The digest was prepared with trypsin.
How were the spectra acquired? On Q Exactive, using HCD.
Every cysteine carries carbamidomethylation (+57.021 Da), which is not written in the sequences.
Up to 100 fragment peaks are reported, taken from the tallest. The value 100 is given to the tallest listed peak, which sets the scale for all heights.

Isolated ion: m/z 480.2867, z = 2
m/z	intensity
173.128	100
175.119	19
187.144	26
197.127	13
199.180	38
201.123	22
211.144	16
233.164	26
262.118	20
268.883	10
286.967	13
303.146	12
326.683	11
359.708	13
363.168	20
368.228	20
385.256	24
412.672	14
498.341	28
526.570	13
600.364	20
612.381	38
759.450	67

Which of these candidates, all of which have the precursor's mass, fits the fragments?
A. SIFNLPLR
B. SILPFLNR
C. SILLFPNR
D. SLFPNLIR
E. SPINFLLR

Choose A, SIFNLPLR. Matching the b and y ions to the spectrum gives 6 for A, 3 for B, 3 for C, 4 for D and 1 for E.

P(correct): 0.99
Peak annotations: 173.128 is a2 | 175.119 is y1 | 201.123 is b2 | 211.144 is internal-LP | 262.118 is internal-FN | 368.228 is y3-NH3 | 385.256 is y3 | 498.341 is y4 | 612.381 is y5 | 759.450 is y6